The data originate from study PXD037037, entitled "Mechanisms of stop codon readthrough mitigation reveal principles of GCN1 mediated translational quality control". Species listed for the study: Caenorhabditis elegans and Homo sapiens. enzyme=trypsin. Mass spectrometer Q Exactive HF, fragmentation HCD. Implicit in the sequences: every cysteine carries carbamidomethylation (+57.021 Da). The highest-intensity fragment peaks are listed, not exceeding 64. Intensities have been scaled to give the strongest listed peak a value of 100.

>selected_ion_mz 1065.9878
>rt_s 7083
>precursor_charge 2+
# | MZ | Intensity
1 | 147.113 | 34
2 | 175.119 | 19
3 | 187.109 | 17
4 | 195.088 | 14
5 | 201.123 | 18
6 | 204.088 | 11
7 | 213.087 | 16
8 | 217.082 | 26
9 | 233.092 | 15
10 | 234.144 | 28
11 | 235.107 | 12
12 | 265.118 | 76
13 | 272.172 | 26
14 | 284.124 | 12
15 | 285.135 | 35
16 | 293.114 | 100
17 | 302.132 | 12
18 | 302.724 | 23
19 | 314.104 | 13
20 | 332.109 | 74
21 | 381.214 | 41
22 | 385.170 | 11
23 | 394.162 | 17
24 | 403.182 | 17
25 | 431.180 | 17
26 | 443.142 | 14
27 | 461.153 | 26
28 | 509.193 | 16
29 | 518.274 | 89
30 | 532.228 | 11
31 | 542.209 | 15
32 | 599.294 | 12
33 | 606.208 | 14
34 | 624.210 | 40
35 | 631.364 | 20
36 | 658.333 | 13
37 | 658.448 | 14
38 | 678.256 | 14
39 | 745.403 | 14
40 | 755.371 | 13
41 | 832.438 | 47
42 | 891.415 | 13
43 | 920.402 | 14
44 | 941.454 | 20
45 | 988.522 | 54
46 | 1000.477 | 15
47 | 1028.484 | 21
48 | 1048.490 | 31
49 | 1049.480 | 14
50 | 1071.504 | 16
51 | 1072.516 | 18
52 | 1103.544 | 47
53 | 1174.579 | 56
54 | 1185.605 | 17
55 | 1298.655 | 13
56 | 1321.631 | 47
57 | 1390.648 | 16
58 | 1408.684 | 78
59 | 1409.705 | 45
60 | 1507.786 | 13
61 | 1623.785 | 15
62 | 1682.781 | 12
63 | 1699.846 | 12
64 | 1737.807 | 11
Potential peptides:
1) YETDDVSFADGVSNIHFSK (99%)
Chemical formula: C94H135N23O34; Monoisotopic mass: 2129.9542 Da; Precursor error: +3.2 ppm; Share of listed intensity explained: 64%; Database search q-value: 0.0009; From protein: glucuronosyltransferase (ugt-29, H2L0C9); Protein's organism: Caenorhabditis elegans
Marked peaks: y1 147.113; y2 234.144; y3 381.214; y4 518.274; y5 631.364; y6 745.403; y7 832.438; y9 988.522; y10 1103.544; y11 1174.579; y12 1321.631; y13 1408.684; y16 1737.807; b2 293.114; b3 394.162; b4 509.193; b5 624.210; y13-H2O 1390.648; b5-H2O 606.208; a2 265.118; internal-VS 187.109; internal-TD 217.082; internal-SF 235.107; internal-HF 285.135; internal-TDD 332.109; internal-TDDV 431.180; internal-ETDD 461.153